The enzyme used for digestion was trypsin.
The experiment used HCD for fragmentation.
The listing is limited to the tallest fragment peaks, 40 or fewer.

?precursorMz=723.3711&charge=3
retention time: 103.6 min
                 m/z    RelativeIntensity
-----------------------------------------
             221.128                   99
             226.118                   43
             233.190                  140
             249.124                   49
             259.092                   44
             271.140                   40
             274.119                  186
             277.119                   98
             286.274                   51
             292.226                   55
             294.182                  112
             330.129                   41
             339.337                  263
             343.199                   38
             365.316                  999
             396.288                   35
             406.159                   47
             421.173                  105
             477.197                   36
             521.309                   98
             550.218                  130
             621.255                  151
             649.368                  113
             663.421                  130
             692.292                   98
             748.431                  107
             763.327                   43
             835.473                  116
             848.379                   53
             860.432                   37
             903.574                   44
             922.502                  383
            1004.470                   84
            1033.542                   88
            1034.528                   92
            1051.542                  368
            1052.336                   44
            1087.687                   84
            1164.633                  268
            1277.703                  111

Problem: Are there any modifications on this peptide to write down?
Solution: Yes, it is modified: carbamylation on the N-terminus.

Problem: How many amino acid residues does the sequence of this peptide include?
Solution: 19 amino acid residues.

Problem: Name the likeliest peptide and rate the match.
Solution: [Carbamyl]-TFEEAAAQLLESSVQNLFK - 0.99

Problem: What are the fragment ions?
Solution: 249.124 -> internal-FE-CO, 259.092 -> internal-EE, 271.140 -> internal-AAQ, 274.119 -> b2-H2O, 277.119 -> internal-FE, 294.182 -> y2, 330.129 -> internal-EEA, 406.159 -> internal-FEE, 421.173 -> b3, 477.197 -> internal-FEEA, 521.309 -> y4, 550.218 -> b4, 621.255 -> b5, 649.368 -> y5, 692.292 -> b6, 748.431 -> y6, 763.327 -> b7, 835.473 -> y7, 922.502 -> y8, 1004.470 -> b9, 1033.542 -> y9-H2O, 1034.528 -> y9-NH3, 1051.542 -> y9, 1164.633 -> y10, 1277.703 -> y11

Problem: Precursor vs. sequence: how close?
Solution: Calculation gives m/z 723.3672, hence an error of +5.4 ppm.

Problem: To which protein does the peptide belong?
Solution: General transcription factor 3C polypeptide 4 (GTF3C4, Q9UKN8), residues 517 to 535.